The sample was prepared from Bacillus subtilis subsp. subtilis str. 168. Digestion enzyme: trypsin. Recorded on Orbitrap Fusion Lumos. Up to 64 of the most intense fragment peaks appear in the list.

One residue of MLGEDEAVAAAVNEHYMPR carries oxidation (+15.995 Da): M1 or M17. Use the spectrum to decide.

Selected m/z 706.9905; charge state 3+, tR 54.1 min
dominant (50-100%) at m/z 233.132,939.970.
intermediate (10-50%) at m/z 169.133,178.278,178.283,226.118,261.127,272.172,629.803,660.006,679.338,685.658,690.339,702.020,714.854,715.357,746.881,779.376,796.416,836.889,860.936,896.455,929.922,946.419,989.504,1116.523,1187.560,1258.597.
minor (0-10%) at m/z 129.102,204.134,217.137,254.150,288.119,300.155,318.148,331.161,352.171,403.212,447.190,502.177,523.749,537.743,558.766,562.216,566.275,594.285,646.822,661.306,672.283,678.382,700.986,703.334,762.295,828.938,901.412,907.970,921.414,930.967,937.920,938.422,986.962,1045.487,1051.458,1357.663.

Modification at M1 explains b2 at 261.127, y11++ at 629.803 and y17++ at 929.922; modification at M17 does not. The answer is M1, corresponding to M(ox)LGEDEAVAAAVNEHYMPR.

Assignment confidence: 99%
Assigned peaks: 272.172 y2; 403.212 y3; 566.275 y4; 703.334 y5; 352.171 y5++; 946.419 y7; 1045.487 y8; 1116.523 y9; 558.766 y9++; 1187.560 y10; 594.285 y10++; 1258.597 y11; 629.803 y11++; 1357.663 y12; 679.338 y12++; 714.854 y13++; 779.376 y14++; 836.889 y15++; 901.412 y16++; 929.922 y17++; 261.127 b2; 318.148 b3; 447.190 b4; 562.216 b5; 762.295 b7; 921.414 y17-NH3++; 254.150 b3-CH4SO; 233.132 a2; 685.658 prec-CH4SO+++; 700.986 prec-H2O+++; 300.155 int(LGE); 715.357 y13++ isotope